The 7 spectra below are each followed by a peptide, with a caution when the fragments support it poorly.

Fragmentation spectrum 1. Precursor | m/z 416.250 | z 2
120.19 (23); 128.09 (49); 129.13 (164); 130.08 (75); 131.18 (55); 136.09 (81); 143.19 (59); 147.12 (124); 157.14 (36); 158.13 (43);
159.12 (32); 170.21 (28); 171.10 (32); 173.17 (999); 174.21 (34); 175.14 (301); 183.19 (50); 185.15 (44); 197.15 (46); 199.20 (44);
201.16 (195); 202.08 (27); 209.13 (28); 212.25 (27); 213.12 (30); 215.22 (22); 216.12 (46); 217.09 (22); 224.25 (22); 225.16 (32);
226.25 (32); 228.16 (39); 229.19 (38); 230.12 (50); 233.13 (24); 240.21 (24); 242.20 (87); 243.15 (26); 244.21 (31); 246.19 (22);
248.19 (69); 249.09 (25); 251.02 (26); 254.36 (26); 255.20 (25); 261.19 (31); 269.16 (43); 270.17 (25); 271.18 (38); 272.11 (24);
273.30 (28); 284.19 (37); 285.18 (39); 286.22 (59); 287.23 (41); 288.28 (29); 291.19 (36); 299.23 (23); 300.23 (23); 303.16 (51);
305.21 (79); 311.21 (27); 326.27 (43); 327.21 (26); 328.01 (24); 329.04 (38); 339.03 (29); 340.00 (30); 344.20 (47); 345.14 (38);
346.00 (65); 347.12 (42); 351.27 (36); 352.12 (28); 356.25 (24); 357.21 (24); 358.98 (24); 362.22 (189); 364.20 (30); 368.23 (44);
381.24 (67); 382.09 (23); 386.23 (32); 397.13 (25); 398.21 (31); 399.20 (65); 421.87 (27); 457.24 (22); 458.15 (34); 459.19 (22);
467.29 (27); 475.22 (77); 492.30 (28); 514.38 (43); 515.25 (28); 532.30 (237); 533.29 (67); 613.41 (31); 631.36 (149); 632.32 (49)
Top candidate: LSVK[Acetyl]GGTK
Chance of being right: 0.99
Theoretical neutral mass: 830.4862 Da
Peaks accounted for:
- 147.12: y(1)
- 248.19: y(2)
- 305.21: y(3)
- 362.22: y(4)
- 532.30: y(5)
- 631.36: y(6)
- 201.16: b(2)
- 129.13: y(1)-H2O
- 613.41: y(6)-H2O
- 173.17: a(2)
- 533.29: y(5) 13C
- 632.32: y(6) 13C

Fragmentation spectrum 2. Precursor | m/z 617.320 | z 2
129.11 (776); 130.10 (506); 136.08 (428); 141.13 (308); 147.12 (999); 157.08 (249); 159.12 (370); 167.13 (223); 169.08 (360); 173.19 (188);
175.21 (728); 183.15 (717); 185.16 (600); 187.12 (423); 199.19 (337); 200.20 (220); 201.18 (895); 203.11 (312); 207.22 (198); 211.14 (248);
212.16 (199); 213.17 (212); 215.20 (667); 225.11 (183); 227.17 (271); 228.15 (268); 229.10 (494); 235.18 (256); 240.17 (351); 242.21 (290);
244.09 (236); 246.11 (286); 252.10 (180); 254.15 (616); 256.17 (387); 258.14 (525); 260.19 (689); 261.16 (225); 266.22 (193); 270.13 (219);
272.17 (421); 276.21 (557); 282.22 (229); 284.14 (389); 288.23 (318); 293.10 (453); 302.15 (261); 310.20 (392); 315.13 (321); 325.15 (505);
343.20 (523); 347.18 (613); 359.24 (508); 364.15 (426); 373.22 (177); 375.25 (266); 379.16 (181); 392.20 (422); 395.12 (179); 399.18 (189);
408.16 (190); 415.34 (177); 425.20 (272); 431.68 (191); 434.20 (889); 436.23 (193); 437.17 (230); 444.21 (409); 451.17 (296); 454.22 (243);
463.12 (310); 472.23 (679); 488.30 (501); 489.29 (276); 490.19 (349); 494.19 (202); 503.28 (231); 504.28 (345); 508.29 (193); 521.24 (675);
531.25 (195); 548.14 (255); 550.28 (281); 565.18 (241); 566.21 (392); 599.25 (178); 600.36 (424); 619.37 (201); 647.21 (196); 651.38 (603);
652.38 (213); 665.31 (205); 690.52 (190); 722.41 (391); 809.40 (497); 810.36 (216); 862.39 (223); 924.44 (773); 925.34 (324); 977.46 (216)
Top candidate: [Ammonia-loss]-QVVDSAYEVIK
Chance of being right: 0.99
Theoretical neutral mass: 1232.6289 Da; Taxon: Mus musculus
Peaks accounted for:
- 147.12: y(1)
- 260.19: y(2)
- 359.24: y(3)
- 488.30: y(4)
- 651.38: y(5)
- 722.41: y(6)
- 809.40: y(7)
- 924.44: y(8)
- 211.14: b(2)
- 310.20: b(3)
- 425.20: b(4)
- 129.11: y(1)-H2O
- 242.21: y(2)-H2O
- 293.10: b(3)-NH3
- 408.16: b(4)-NH3
- 494.19: b(5)-H2O
- 565.18: b(6)-H2O
- 183.15: a(2)
- 282.22: a(3)
- 136.08: Imm-Y
- 652.38: y(5) 13C
- 810.36: y(7) 13C
- 925.34: y(8) 13C

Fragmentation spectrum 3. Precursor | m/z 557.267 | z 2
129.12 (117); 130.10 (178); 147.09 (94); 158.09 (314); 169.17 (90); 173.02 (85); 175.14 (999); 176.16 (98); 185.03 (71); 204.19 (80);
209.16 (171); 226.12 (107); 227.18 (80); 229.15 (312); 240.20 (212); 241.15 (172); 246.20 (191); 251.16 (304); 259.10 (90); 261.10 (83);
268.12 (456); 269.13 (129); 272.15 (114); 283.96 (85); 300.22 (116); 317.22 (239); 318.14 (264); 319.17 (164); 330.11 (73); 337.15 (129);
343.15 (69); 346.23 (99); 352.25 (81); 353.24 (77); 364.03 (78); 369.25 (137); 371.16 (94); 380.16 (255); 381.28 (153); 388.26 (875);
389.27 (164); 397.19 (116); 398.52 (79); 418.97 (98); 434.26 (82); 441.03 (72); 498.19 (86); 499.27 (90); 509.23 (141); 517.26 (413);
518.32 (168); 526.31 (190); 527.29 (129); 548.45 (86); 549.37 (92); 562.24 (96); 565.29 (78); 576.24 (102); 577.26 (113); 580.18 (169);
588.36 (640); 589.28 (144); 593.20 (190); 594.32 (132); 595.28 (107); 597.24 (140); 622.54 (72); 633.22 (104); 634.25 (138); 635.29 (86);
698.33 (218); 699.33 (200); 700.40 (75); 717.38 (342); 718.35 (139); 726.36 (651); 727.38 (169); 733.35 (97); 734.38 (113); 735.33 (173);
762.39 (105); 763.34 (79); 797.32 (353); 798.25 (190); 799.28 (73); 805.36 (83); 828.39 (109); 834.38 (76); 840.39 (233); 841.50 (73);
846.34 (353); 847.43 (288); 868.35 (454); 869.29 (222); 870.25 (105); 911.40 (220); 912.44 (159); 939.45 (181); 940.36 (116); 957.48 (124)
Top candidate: [Ammonia-loss]-QREEAEAAAR
Chance of being right: 0.99
Theoretical neutral mass: 1112.5210 Da; Taxon: Mus musculus
Peaks accounted for:
- 175.14: y(1)
- 246.20: y(2)
- 317.22: y(3)
- 388.26: y(4)
- 517.26: y(5)
- 588.36: y(6)
- 717.38: y(7)
- 846.34: y(8)
- 268.12: b(2)
- 397.19: b(3)
- 526.31: b(4)
- 597.24: b(5)
- 726.36: b(6)
- 797.32: b(7)
- 868.35: b(8)
- 939.45: b(9)
- 158.09: y(1)-NH3
- 229.15: y(2)-NH3
- 300.22: y(3)-NH3
- 499.27: y(5)-H2O
- 828.39: y(8)-H2O
- 251.16: b(2)-NH3
- 380.16: b(3)-NH3
- 509.23: b(4)-NH3
- 240.20: a(2)
- 369.25: a(3)
- 548.45: p-H2O++
- 389.27: y(4) 13C
- 518.32: y(5) 13C
- 589.28: y(6) 13C
- 718.35: y(7) 13C
- 727.38: b(6) 13C
- 798.25: b(7) 13C
- 869.29: b(8) 13C
- 940.36: b(9) 13C

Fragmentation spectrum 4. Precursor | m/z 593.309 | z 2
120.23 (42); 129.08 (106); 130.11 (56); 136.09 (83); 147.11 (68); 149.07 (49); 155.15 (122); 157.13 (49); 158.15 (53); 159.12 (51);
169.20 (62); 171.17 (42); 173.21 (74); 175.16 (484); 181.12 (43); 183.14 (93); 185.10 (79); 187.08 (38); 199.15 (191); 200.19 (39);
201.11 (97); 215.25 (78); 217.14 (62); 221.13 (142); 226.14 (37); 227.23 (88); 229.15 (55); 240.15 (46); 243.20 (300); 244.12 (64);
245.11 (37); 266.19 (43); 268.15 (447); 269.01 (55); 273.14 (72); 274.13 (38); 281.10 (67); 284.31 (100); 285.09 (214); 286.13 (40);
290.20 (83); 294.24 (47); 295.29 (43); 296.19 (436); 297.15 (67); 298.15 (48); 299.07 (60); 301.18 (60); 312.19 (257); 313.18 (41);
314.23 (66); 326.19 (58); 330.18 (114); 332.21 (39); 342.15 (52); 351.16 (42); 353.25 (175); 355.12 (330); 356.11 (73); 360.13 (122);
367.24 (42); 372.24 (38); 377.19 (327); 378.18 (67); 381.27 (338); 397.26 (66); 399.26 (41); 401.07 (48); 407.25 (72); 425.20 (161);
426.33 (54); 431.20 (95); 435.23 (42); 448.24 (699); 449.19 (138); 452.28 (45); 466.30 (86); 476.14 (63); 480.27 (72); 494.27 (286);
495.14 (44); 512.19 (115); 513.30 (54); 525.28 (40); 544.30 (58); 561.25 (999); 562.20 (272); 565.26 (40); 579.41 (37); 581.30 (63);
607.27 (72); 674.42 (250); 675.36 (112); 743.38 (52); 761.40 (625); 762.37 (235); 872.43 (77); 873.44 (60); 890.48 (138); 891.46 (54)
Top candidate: [Gln->pyro-Glu]-QALESILASDR
Chance of being right: 0.99
Theoretical neutral mass: 1184.6037 Da; Taxon: Mus musculus
Peaks accounted for:
- 175.16: y(1)
- 290.20: y(2)
- 377.19: y(3)
- 448.24: y(4)
- 561.25: y(5)
- 674.42: y(6)
- 761.40: y(7)
- 381.27: y(7)++
- 890.48: y(8)
- 183.14: b(2)
- 296.19: b(3)
- 425.20: b(4)
- 512.19: b(5)
- 157.13: y(1)-H2O
- 158.15: y(1)-NH3
- 273.14: y(2)-NH3
- 360.13: y(3)-NH3
- 431.20: y(4)-NH3
- 544.30: y(5)-NH3
- 743.38: y(7)-H2O
- 872.43: y(8)-H2O
- 407.25: b(4)-H2O
- 494.27: b(5)-H2O
- 607.27: b(6)-H2O
- 155.15: a(2)
- 268.15: a(3)
- 397.26: a(4)
- 378.18: y(3) 13C
- 426.33: b(4) 13C
- 449.19: y(4) 13C
- 513.30: b(5) 13C
- 562.20: y(5) 13C
- 675.36: y(6) 13C
- 762.37: y(7) 13C
- 891.46: y(8) 13C

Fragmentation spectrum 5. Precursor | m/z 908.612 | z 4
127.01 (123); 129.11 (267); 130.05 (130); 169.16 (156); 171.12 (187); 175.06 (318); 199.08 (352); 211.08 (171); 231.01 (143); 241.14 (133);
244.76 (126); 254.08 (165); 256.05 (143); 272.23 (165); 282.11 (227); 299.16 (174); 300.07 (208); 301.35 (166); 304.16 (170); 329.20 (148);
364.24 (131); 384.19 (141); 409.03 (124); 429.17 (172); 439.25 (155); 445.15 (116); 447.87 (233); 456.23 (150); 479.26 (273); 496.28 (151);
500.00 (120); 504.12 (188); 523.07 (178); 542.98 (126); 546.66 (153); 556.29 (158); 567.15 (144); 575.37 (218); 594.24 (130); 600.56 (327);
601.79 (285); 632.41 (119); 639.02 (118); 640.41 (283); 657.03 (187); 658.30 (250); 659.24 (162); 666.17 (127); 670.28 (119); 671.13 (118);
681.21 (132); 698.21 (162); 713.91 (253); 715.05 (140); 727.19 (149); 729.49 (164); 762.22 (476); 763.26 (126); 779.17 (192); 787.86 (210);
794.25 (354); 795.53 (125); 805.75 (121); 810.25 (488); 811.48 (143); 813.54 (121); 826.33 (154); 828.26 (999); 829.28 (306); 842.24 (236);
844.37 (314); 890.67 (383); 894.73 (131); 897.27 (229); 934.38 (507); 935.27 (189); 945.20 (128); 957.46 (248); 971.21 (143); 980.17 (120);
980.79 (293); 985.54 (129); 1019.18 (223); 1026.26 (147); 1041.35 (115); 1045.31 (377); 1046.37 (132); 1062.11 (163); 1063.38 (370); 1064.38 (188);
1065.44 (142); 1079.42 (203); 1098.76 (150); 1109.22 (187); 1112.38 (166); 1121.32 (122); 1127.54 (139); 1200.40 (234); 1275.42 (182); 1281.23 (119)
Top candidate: not identified

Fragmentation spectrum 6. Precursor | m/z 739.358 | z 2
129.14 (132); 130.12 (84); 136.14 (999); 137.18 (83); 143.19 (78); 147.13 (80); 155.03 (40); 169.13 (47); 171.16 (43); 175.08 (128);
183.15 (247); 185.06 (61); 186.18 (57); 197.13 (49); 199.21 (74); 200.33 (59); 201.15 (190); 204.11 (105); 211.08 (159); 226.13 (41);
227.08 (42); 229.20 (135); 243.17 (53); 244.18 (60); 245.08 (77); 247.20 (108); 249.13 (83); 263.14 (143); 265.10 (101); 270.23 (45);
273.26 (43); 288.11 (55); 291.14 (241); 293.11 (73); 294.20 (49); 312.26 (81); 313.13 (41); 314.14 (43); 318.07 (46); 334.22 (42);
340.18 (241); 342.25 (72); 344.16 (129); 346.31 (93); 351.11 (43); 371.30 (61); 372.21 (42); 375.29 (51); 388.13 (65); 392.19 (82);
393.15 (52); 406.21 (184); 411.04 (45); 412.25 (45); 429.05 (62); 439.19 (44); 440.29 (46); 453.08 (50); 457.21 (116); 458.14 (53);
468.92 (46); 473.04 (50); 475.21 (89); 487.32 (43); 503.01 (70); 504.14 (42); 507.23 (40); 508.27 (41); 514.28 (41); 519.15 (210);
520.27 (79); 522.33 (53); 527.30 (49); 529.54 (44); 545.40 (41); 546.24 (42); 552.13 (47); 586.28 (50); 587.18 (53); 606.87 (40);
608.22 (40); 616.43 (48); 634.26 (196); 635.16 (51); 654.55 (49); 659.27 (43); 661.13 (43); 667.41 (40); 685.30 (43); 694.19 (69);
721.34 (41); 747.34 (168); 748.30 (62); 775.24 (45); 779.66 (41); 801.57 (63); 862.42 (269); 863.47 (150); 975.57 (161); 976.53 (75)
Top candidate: [Ammonia-loss]-QVEYLDLDLDSGK
Chance of being right: 0.99
Theoretical neutral mass: 1476.6984 Da; Taxon: Mus musculus
Peaks accounted for:
- 147.13: y(1)
- 204.11: y(2)
- 291.14: y(3)
- 406.21: y(4)
- 519.15: y(5)
- 634.26: y(6)
- 747.34: y(7)
- 862.42: y(8)
- 975.57: y(9)
- 211.08: b(2)
- 340.18: b(3)
- 129.14: y(1)-H2O
- 388.13: y(4)-H2O
- 183.15: a(2)
- 312.26: a(3)
- 475.21: a(4)
- 136.14: Imm-Y
- 520.27: y(5) 13C
- 635.16: y(6) 13C
- 748.30: y(7) 13C
- 863.47: y(8) 13C
- 976.53: y(9) 13C

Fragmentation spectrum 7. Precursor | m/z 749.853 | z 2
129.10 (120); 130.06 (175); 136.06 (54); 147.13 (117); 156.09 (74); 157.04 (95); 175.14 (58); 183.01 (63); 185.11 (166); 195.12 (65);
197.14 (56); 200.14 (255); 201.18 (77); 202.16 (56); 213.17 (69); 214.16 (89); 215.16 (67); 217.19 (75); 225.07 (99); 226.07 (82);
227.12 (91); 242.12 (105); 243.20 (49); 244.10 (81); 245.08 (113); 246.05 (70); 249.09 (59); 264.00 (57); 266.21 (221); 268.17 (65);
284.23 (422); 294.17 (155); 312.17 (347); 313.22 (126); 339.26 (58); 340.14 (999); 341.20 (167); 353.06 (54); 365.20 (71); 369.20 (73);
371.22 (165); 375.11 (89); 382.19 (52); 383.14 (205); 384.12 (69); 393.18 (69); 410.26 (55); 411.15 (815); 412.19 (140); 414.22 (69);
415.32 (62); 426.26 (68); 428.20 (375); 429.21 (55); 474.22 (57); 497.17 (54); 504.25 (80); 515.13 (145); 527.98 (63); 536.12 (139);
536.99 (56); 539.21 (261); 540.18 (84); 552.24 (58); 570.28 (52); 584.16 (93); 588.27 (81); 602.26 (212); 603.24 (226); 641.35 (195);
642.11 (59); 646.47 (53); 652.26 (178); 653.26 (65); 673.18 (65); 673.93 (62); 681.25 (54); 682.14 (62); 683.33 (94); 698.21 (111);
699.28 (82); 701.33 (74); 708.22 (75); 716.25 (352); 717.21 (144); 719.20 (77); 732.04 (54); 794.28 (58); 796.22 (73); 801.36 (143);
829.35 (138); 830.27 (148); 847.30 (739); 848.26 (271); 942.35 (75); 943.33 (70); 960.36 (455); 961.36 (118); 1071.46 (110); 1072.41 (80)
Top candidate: [Ammonia-loss]-QDLAQLMNSSGSHK
Chance of being right: 0.99
Theoretical neutral mass: 1497.6882 Da; Taxon: Mus musculus
Peaks accounted for:
- 147.13: y(1)
- 284.23: y(2)
- 371.22: y(3)
- 428.20: y(4)
- 515.13: y(5)
- 602.26: y(6)
- 716.25: y(7)
- 847.30: y(8)
- 960.36: y(9)
- 227.12: b(2)
- 340.14: b(3)
- 411.15: b(4)
- 539.21: b(5)
- 652.26: b(6)
- 1071.46: b(10)
- 129.10: y(1)-H2O
- 130.06: y(1)-NH3
- 266.21: y(2)-H2O
- 353.06: y(3)-H2O
- 410.26: y(4)-H2O
- 497.17: y(5)-H2O
- 829.35: y(8)-H2O
- 830.27: y(8)-NH3
- 942.35: y(9)-H2O
- 393.18: b(4)-H2O
- 312.17: a(3)
- 383.14: a(4)
- 412.19: b(4) 13C
- 429.21: y(4) 13C
- 540.18: b(5) 13C
- 653.26: b(6) 13C
- 717.21: y(7) 13C
- 848.26: y(8) 13C
- 961.36: y(9) 13C
- 1072.41: b(10) 13C

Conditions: Source organism: Mus musculus. These spectra were measured on Orbitrap Fusion Lumos. Fragment masses are of low resolution, good to about 0.5 m/z.